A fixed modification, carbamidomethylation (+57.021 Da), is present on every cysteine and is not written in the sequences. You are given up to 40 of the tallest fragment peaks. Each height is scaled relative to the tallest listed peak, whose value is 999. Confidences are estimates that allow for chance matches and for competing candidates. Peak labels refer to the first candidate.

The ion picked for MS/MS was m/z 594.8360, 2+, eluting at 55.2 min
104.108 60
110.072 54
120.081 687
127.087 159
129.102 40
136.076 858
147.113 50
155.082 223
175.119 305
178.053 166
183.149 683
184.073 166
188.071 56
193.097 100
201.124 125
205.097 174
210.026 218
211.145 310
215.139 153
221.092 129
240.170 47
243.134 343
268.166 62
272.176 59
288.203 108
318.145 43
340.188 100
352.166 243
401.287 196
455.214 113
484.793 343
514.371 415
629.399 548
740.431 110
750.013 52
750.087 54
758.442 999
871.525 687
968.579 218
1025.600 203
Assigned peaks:
| m/z | ion |
|---|---|
| 127.087 | GP-CO internal |
| 136.076 | imm. Y |
| 155.082 | GP internal |
| 175.119 | y1 |
| 183.149 | PL-CO internal |
| 193.097 | a2 |
| 211.145 | PL internal |
| 215.139 | LE-CO internal |
| 221.092 | b2 |
| 243.134 | LE internal |
| 268.166 | GPL internal |
| 288.203 | y2 |
| 318.145 | b3 |
| 340.188 | PLE internal |
| 401.287 | y3 |
| 455.214 | PLED internal |
| 484.793 | y8++ |
| 514.371 | y4 |
| 629.399 | y5 |
| 740.431 | y6-H2O |
| 758.442 | y6 |
| 871.525 | y7 |
| 968.579 | y8 |
| 1025.600 | y9 |
Proposed peptide: YGPLEDILLR 0.99
Modifications: none | Chemical formula: C55H89N13O16 | Theoretical neutral mass: 1187.6550 Da | Mass error: +2.0 ppm | Share of listed intensity explained: 77%

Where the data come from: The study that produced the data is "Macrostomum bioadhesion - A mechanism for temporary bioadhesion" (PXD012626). Taxonomy: Macrostomum lignano. Conditions of this sample: strain: DV1; material: tail tissue; extract: deglycosylated. Proteins were cut into peptides with trypsin. Precursors were fragmented using HCD; instrument: Q Exactive.